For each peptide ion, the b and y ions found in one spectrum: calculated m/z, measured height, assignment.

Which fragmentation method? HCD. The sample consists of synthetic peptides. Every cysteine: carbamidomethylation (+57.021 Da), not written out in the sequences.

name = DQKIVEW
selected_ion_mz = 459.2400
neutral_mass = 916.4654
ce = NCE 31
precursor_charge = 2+
m/z | norm. int. | annotation
713.383 | 0.23 | b6
674.387 | 0.35 | y5
584.340 | 0.33 | b5
485.272 | 0.56 | b4
433.208 | 0.05 | y3
372.188 | 0.25 | b3
334.140 | 0.09 | y2
244.093 | 0.34 | b2
205.097 | 1.00 | y1

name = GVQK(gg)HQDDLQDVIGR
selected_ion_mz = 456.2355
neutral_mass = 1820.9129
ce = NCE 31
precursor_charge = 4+
m/z | norm. int. | annotation
1135.549 | 0.04 | b9
1022.465 | 0.07 | b8
907.438 | 0.02 | b7
689.821 | 0.18 | b11^2+
687.378 | 0.03 | y6
664.353 | 0.03 | b5
632.307 | 0.05 | b10^2+
568.278 | 0.28 | b9^2+
559.320 | 0.39 | y5
527.294 | 0.02 | b4
511.736 | 0.23 | b8^2+
454.223 | 0.03 | b7^2+
444.293 | 0.21 | y4
345.224 | 1.00 | y3
285.156 | 0.05 | b3
232.140 | 0.40 | y2
222.650 | 0.02 | y4^2+
175.119 | 0.19 | y1
173.116 | 0.03 | y3^2+
157.097 | 0.09 | b2

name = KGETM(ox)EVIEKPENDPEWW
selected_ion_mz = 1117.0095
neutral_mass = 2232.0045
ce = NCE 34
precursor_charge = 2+
m/z | norm. int. | annotation
1541.727 | 0.04 | y12
1387.677 | 0.06 | b12
1329.575 | 0.05 | y10
1200.532 | 0.15 | y9
1161.582 | 0.40 | b10
1072.437 | 0.34 | y8
1033.487 | 0.53 | b9
1014.965 | 0.06 | b17^2+
921.925 | 0.25 | b16^2+
904.444 | 0.51 | b8
808.877 | 0.43 | b14^2+
791.360 | 0.80 | b7
751.364 | 0.13 | b13^2+
732.299 | 0.04 | y5
694.342 | 0.10 | b12^2+
692.292 | 0.27 | b6
617.272 | 0.99 | y4
563.249 | 0.10 | b5
520.219 | 0.04 | y3
416.214 | 0.18 | b4
391.176 | 1.00 | y2
315.166 | 0.33 | b3
205.097 | 0.20 | y1
186.124 | 0.06 | b2

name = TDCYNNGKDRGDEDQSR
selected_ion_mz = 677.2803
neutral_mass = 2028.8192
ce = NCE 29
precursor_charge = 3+
m/z | norm. int. | annotation
964.893 | 0.37 | y16^2+
907.380 | 0.97 | y15^2+
827.364 | 1.00 | y14^2+
820.816 | 0.19 | b14^2+
745.833 | 0.80 | y13^2+
698.781 | 0.08 | b12^2+
688.811 | 0.20 | y12^2+
634.279 | 0.07 | y5
631.790 | 0.19 | y11^2+
539.231 | 0.19 | y9^2+
481.718 | 0.08 | y8^2+
390.210 | 0.10 | y3
377.113 | 0.19 | b3
217.082 | 0.24 | b2

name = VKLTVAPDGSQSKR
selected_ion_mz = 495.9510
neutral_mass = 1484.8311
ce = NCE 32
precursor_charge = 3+
m/z | norm. int. | annotation
1145.591 | 0.02 | y11
1044.543 | 0.08 | y10
945.475 | 0.26 | y9
874.438 | 0.84 | y8
824.488 | 0.02 | b8
777.385 | 0.20 | y7
693.889 | 0.05 | y13^2+
662.358 | 0.27 | y6
629.841 | 0.27 | y12^2+
612.408 | 0.05 | b6
605.337 | 0.06 | y5
573.299 | 0.24 | y11^2+
541.371 | 0.03 | b5
522.775 | 0.11 | y10^2+
518.305 | 0.08 | y4
473.241 | 0.56 | y9^2+
442.302 | 0.04 | b4
437.723 | 1.00 | y8^2+
390.246 | 0.10 | y3
389.196 | 0.04 | y7^2+
341.255 | 0.12 | b3
331.683 | 0.19 | y6^2+
303.214 | 0.02 | y2
303.172 | 0.03 | y5^2+
271.189 | 0.02 | b5^2+
228.171 | 0.25 | b2
175.119 | 0.09 | y1

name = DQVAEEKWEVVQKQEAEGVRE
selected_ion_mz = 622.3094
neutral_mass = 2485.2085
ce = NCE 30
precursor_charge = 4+
m/z | norm. int. | annotation
1173.586 | 0.04 | y10
1045.527 | 0.08 | y9
1037.016 | 0.04 | y17^2+
972.495 | 0.10 | y16^2+
917.432 | 0.23 | y8
907.973 | 0.06 | y15^2+
843.926 | 0.24 | y14^2+
789.374 | 0.19 | y7
785.399 | 0.07 | b13^2+
750.886 | 0.16 | y13^2+
748.382 | 0.80 | y19^3+
715.359 | 0.87 | y18^3+
691.680 | 0.15 | y17^3+
686.365 | 0.29 | y12^2+
660.331 | 0.22 | y6
648.666 | 0.09 | y16^3+
636.831 | 0.21 | y11^2+
589.294 | 0.22 | y5
587.297 | 0.16 | y10^2+
523.267 | 0.15 | y9^2+
460.251 | 0.18 | y4
459.220 | 0.04 | y8^2+
424.890 | 0.03 | y11^3+
343.161 | 0.20 | b3
304.162 | 0.04 | y2
244.093 | 1.00 | b2
148.060 | 0.25 | y1

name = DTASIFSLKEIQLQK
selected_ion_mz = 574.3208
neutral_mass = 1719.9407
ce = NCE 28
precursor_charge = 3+
m/z | norm. int. | annotation
1086.652 | 0.02 | y9
886.536 | 0.03 | y7
803.464 | 0.02 | y14^2+
758.441 | 0.04 | y6
752.940 | 1.00 | y13^2+
717.422 | 0.57 | y12^2+
673.906 | 0.13 | y11^2+
629.398 | 0.02 | y5
617.364 | 0.24 | y10^2+
543.830 | 0.05 | y9^2+
516.314 | 0.02 | y4
388.255 | 0.02 | y3
375.151 | 0.02 | b4
288.119 | 0.01 | b3
275.171 | 0.01 | y2
217.082 | 0.20 | b2
147.113 | 0.03 | y1

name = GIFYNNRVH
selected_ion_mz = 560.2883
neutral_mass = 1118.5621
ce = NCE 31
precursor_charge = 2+
m/z | norm. int. | annotation
964.500 | 0.11 | b8
949.464 | 0.51 | y7
865.432 | 0.09 | b7
802.395 | 0.66 | y6
639.332 | 0.66 | y5
531.778 | 0.03 | y8^2+
525.289 | 0.17 | y4
475.236 | 0.81 | y7^2+
411.246 | 0.04 | y3
401.701 | 0.26 | y6^2+
320.170 | 0.04 | y5^2+
318.181 | 0.20 | b3
255.145 | 0.06 | y2
171.113 | 0.22 | b2
156.077 | 1.00 | y1

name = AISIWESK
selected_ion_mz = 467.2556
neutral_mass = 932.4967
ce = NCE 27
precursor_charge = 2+
m/z | norm. int. | annotation
862.467 | 0.01 | y7
749.383 | 1.00 | y6
662.351 | 0.08 | y5
549.267 | 0.20 | y4
431.737 | 0.01 | y7^2+
363.187 | 0.04 | y3
272.160 | 0.04 | b3
234.145 | 0.07 | y2
185.128 | 0.22 | b2
147.113 | 0.02 | y1

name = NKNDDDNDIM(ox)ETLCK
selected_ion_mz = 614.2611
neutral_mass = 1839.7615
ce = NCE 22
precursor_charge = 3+
m/z | norm. int. | annotation
1044.423 | 0.14 | b9
931.339 | 0.72 | b8
910.437 | 0.14 | y7
816.312 | 0.03 | b7
797.353 | 1.00 | y6
711.278 | 0.07 | b12^2+
702.269 | 0.10 | b6
660.754 | 0.07 | b11^2+
650.318 | 0.38 | y5
596.233 | 0.10 | b10^2+
587.242 | 0.14 | b5
522.715 | 0.14 | b9^2+
521.275 | 0.14 | y4
513.236 | 0.03 | y8^2+
466.173 | 0.38 | b8^2+
455.722 | 0.24 | y7^2+
420.228 | 0.07 | y3
399.180 | 0.28 | y6^2+
307.143 | 0.10 | y2
147.113 | 0.10 | y1

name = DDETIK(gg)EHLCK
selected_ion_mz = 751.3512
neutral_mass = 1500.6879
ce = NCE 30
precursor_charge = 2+
m/z | norm. int. | annotation
1355.590 | 0.06 | b10
1271.641 | 0.07 | y9
1195.559 | 0.17 | b9
1142.599 | 0.30 | y8
1082.475 | 0.14 | b8
1041.551 | 0.48 | y7
928.467 | 1.00 | y6
693.838 | 0.15 | y10^2+
686.329 | 0.39 | y5
636.324 | 0.18 | y9^2+
571.803 | 0.31 | y8^2+
557.286 | 0.30 | y4
521.279 | 0.13 | y7^2+
473.212 | 0.05 | b7^2+
461.151 | 0.33 | b4
420.228 | 0.17 | y3
360.104 | 0.29 | b3
307.143 | 0.48 | y2
231.061 | 0.36 | b2
147.113 | 0.14 | y1

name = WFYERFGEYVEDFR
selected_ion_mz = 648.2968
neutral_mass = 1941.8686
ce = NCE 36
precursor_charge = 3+
m/z | norm. int. | annotation
1161.521 | 0.03 | y9
1014.453 | 0.03 | y8
929.430 | 0.03 | b6
878.902 | 0.33 | y13^2+
828.389 | 0.08 | y6
805.368 | 0.31 | y12^2+
782.362 | 0.06 | b5
723.836 | 0.07 | y11^2+
665.325 | 0.07 | y5
659.315 | 0.07 | y10^2+
566.257 | 0.10 | y4
437.214 | 0.03 | y3
322.187 | 1.00 | y2
175.119 | 0.18 | y1